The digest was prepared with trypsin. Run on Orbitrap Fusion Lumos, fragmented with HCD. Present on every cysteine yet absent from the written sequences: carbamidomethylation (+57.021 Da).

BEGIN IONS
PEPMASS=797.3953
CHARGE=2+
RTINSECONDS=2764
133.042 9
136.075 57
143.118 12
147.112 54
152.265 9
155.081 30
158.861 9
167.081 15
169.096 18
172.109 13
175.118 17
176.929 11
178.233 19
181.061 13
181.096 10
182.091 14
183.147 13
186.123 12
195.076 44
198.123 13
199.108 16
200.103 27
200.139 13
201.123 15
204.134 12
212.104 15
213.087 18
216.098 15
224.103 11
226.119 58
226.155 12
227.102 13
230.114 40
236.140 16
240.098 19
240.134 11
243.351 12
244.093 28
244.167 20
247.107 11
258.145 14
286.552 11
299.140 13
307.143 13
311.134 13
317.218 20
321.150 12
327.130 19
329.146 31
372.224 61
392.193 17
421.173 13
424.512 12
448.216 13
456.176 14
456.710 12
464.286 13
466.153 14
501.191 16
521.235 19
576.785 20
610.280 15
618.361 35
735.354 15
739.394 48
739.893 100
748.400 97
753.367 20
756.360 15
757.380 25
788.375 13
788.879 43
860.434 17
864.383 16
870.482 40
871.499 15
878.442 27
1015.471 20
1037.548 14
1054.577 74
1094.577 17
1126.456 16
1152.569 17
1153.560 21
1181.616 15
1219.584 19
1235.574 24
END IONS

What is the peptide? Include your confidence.
1) QAELPNRS(ph)PGFGIK [98%]

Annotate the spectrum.
147.112 [y1], 317.218 [y3], 464.286 [y4], 618.361 [y6], 1152.569 [y10], 576.785 [y10^2], 200.103 [b2], 329.146 [b3], 1054.577 [y10-H3PO4], 182.091 [b2-H2O], 311.134 [b3-H2O], 878.442 [b8-H3PO4], 172.109 [a2], 748.400 [p-H3PO4^2], 788.879 [p-NH3^2]

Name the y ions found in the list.
y1, y3, y4, y6 and y10.

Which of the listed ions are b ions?
b2 and b3.

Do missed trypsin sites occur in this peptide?
Yes, 1: after R7.

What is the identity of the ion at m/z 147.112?
The ion y1 gives the peak at m/z 147.112; it corresponds to the last residue (K), charge 1+.